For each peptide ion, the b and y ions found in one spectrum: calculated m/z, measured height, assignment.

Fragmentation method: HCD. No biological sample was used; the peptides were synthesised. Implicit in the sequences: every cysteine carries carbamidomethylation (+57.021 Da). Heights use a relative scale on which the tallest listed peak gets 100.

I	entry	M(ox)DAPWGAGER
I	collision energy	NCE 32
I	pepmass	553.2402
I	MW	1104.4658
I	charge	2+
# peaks
[175.119, 5.0][y1]  [263.070, 43.0][b2]  [334.107, 38.0][b3]  [361.183, 5.0][y3]  [386.690, 20.0][y7(2+)]
[422.209, 3.0][y8(2+)]  [432.220, 4.0][y4]  [489.242, 23.0][y5]  [675.321, 16.0][y6]  [772.374, 100.0][y7]
[843.411, 13.0][y8]  [958.438, 4.0][y9]

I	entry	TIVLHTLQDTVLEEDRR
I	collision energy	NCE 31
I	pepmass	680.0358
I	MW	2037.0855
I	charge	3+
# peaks
[166.114, 38.3][y2(2+)]  [175.119, 16.0][y1]  [215.139, 71.3][b2]  [223.627, 1.1][y3(2+)]  [314.207, 40.4][b3]
[331.220, 22.3][y2]  [409.212, 3.2][y6(2+)]  [427.292, 3.2][b4]  [446.247, 1.1][y3]  [509.270, 17.0][y8(2+)]
[564.350, 5.3][b5]  [566.783, 1.1][y9(2+)]  [575.290, 4.3][y4]  [630.813, 9.6][y10(2+)]  [665.398, 5.3][b6]
[687.355, 21.3][y11(2+)]  [704.332, 1.1][y5]  [737.878, 81.9][y12(2+)]  [806.408, 100.0][y13(2+)]  [817.416, 1.1][y6]
[854.444, 7.4][b15(2+)]  [862.950, 57.5][y14(2+)]  [912.484, 66.0][y15(2+)]  [1017.532, 6.4][y8]

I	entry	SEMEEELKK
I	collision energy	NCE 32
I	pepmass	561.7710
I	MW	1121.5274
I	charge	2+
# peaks
[147.113, 19.0][y1]  [217.082, 100.0][b2]  [275.208, 21.0][y2]  [348.122, 7.0][b3]  [388.292, 14.0][y3]
[453.734, 33.0][y7(2+)]  [477.165, 3.0][b4]  [517.334, 12.0][y4]  [518.255, 6.0][y8(2+)]  [606.208, 2.0][b5]
[646.377, 28.0][y5]  [735.250, 2.0][b6]  [775.420, 46.0][y6]  [906.460, 80.0][y7]  [1035.503, 3.0][y8]

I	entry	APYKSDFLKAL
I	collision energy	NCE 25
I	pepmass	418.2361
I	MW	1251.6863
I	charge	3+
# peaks
[132.102, 8.3][y1]  [169.097, 8.3][b2]  [203.139, 8.3][y2]  [331.234, 13.9][y3]  [331.661, 2.8][b6(2+)]
[444.318, 11.1][y4]  [461.274, 8.3][y8(2+)]  [525.785, 27.8][b9(2+)]  [542.805, 66.6][y9(2+)]  [591.332, 100.0][y10(2+)]
[793.445, 16.7][y7]  [921.540, 8.3][y8]  [1084.604, 2.8][y9]

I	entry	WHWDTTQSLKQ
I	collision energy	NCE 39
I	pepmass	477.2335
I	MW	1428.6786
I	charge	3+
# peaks
[147.076, 38.0][y1]  [275.171, 51.0][y2]  [324.146, 100.0][b2]  [388.255, 7.0][y3]  [475.287, 14.0][y4]
[510.225, 18.0][b3]  [603.346, 3.0][y5]  [625.252, 11.0][b4]  [726.299, 4.0][b5]

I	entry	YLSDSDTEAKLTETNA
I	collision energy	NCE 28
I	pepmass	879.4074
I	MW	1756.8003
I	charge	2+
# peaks
[204.098, 48.0][y2]  [277.155, 100.0][b2]  [305.146, 37.0][y3]  [364.187, 28.0][b3]  [434.188, 9.0][y4]
[479.214, 15.0][b4]  [535.236, 9.0][y5]  [566.246, 6.0][b5]  [648.320, 14.0][y6]  [662.817, 15.0][b12(2+)]
[681.273, 16.0][b6]  [776.415, 35.0][y7]  [782.320, 8.0][b7]  [847.452, 36.0][y8]  [911.363, 10.0][b8]
[976.495, 18.0][y9]  [982.400, 14.0][b9]  [1077.542, 29.0][y10]  [1110.495, 12.0][b10]  [1192.569, 25.0][y11]
[1223.579, 24.0][b11]  [1279.601, 31.0][y12]  [1324.627, 22.0][b12]  [1394.628, 22.0][y13]  [1453.669, 16.0][b13]
[1481.660, 74.0][y14]  [1554.717, 8.0][b14]

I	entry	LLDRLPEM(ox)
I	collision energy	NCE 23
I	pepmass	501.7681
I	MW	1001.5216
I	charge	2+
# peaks
[166.053, 26.0][y1]  [227.175, 32.0][b2]  [295.096, 3.0][y2]  [342.202, 3.0][b3]  [354.724, 2.0][b6(2+)]
[392.149, 39.0][y3]  [419.245, 2.0][b7(2+)]  [445.226, 6.0][y7(2+)]  [498.303, 7.0][b4]  [505.233, 5.0][y4]
[611.388, 41.0][b5]  [661.334, 5.0][y5]  [708.440, 3.0][b6]  [776.361, 100.0][y6]  [837.483, 29.0][b7]
[889.445, 23.0][y7]

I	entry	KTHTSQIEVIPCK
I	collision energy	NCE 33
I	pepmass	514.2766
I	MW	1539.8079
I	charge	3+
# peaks
[147.113, 16.0][y1]  [307.143, 13.0][y2]  [342.177, 8.0][b6(2+)]  [367.209, 3.0][b3]  [398.719, 4.0][b7(2+)]
[404.196, 100.0][y3]  [463.241, 10.0][b8(2+)]  [517.280, 20.0][y4]  [616.349, 8.0][y5]  [683.347, 17.0][b6]
[745.391, 14.0][y6]  [796.431, 3.0][b7]  [925.474, 8.0][b8]  [1024.542, 7.0][b9]

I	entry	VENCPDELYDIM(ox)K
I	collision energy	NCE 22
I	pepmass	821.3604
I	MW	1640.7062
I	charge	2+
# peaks
[147.113, 9.0][y1]  [229.118, 31.0][b2]  [294.148, 24.0][y2]  [343.161, 31.0][b3]  [407.232, 16.0][y3]
[503.192, 71.0][b4]  [522.259, 34.0][y4]  [570.268, 6.0][y9(2+)]  [600.245, 1.0][b5]  [650.283, 23.0][y10(2+)]
[685.323, 26.0][y5]  [707.305, 93.0][y11(2+)]  [715.272, 5.0][b6]  [771.826, 15.0][y12(2+)]  [798.407, 16.0][y6]
[844.314, 6.0][b7]  [927.449, 6.0][y7]  [957.398, 7.0][b8]  [1042.476, 4.0][y8]  [1120.462, 7.0][b9]
[1139.529, 100.0][y9]  [1235.489, 5.0][b10]  [1299.560, 14.0][y10]  [1348.573, 3.0][b11]  [1413.603, 12.0][y11]
[1495.608, 3.0][b12]

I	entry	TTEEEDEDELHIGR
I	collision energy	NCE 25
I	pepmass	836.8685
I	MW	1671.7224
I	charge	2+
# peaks
[175.119, 10.0][y1]  [203.103, 27.0][b2]  [232.140, 100.0][y2]  [332.145, 14.0][b3]  [345.224, 57.0][y3]
[461.188, 26.0][b4]  [482.283, 79.0][y4]  [484.743, 3.0][y8(2+)]  [542.257, 2.0][y9(2+)]  [590.230, 15.0][b5]
[595.367, 31.0][y5]  [606.778, 7.0][y10(2+)]  [671.299, 32.0][y11(2+)]  [705.257, 19.0][b6]  [724.410, 32.0][y6]
[735.821, 91.0][y12(2+)]  [786.345, 37.0][y13(2+)]  [834.300, 8.0][b7]  [839.437, 40.0][y7]  [949.327, 12.0][b8]
[968.480, 40.0][y8]  [1078.370, 14.0][b9]  [1083.506, 67.0][y9]  [1191.453, 11.0][b10]  [1212.549, 51.0][y10]
[1328.512, 37.0][b11]  [1341.592, 37.0][y11]  [1441.597, 41.0][b12]  [1470.634, 26.0][y12]  [1498.618, 6.0][b13]
[1571.682, 1.0][y13]

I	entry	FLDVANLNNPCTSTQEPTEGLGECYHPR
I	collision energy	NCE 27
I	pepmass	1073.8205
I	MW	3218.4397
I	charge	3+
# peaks
[175.119, 9.5][y1]  [261.160, 33.3][b2]  [272.172, 52.4][y2]  [376.187, 100.0][b3]  [409.231, 11.1][y3]
[459.698, 6.3][y7(2+)]  [475.255, 19.0][b4]  [544.751, 11.1][y9(2+)]  [546.292, 15.9][b5]  [572.294, 6.3][y4]
[659.796, 3.2][y11(2+)]  [660.335, 14.3][b6]  [708.322, 52.4][y12(2+)]  [732.325, 11.1][y5]  [772.844, 11.1][y13(2+)]
[773.419, 14.3][b7]  [861.367, 4.8][y6]  [887.397, 9.5][y15(2+)]  [918.389, 36.5][y7]  [930.913, 6.3][y16(2+)]
[981.437, 9.5][y17(2+)]  [1001.505, 9.5][b9]  [1031.473, 7.9][y8]  [1061.452, 4.8][y18(2+)]  [1088.494, 28.6][y9]
[1109.978, 93.7][y19(2+)]  [1167.000, 25.4][y20(2+)]  [1217.537, 4.8][y10]  [1224.021, 44.4][y21(2+)]  [1280.563, 22.2][y22(2+)]
[1318.584, 3.2][y11]  [1337.585, 31.7][y23(2+)]  [1373.103, 30.2][y24(2+)]  [1415.637, 57.1][y12]  [1422.637, 3.2][y25(2+)]
[1480.151, 9.5][y26(2+)]  [1536.693, 3.2][y27(2+)]  [1544.680, 11.1][y13]  [1672.738, 3.2][y14]  [1675.774, 1.6][b15]
[1773.786, 4.8][y15]  [1860.818, 3.2][y16]